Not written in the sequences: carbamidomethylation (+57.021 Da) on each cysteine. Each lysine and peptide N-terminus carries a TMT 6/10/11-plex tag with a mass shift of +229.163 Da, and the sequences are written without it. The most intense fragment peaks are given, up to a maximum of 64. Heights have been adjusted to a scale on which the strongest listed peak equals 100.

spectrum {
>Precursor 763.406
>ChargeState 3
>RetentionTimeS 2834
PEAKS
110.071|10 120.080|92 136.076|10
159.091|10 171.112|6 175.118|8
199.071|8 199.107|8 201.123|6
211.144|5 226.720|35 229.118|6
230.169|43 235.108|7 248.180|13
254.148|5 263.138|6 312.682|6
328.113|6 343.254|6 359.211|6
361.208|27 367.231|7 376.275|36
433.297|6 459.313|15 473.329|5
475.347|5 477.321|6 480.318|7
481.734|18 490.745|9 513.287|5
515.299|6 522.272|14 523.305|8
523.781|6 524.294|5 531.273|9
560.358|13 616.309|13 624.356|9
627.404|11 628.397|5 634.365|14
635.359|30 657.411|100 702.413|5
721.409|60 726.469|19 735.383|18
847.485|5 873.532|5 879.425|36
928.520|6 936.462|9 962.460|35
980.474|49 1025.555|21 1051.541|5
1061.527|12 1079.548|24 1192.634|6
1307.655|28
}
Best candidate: EYLEDTVIDFIPTM(ox)K (0.99)
Theoretical neutral mass: 2287.2063 Da | Matched intensity: 67% | Backbone bonds with an ion: 12 of 14 | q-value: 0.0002 | Measured neutral mass: 2287.196 Da | Residues whose order the peaks leave open: E4-D5, F10-I11
Ion assignments: 376.28: y1+ | 523.31: y2+ | 624.36: y3+ | 312.68: y3++ | 721.41: y4+ | 361.21: y4++ | 359.21: b1+ | 522.27: b2+ | 635.36: b3+ | 879.43: b5+ | 980.47: b6+ | 1079.55: b7+ | 1192.63: b8+ | 1307.66: b9+ | 459.31: y2-CH4SO+ | 560.36: y3-CH4SO+ | 657.41: y4-CH4SO+ | 962.46: b6-H2O+ | 1061.53: b7-H2O+ | 1051.54: a7+ | 171.11: int. PT-CO | 199.11: int. PT | 201.12: int. TV | 211.14: int. IP | 229.12: int. ID | 120.08: imm. F | 136.08: imm. Y | 230.17: intact tag
Looks chimeric with: IQVGVFSATMPPEALEITR (3+), giving 175.12: y1+ | 627.40: b4+ | 702.41: y6+ | 726.47: b5+ | 873.53: b6+ | 1025.56: y9+

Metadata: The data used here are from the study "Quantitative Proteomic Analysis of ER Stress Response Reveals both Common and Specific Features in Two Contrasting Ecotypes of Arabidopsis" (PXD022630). Source organism: Arabidopsis thaliana. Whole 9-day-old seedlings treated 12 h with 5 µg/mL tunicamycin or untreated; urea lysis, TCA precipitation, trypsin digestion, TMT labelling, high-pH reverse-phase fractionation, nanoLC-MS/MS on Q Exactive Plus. Sample conditions: material: whole seedlings. The sample was digested using trypsin. Precursors were fragmented using HCD.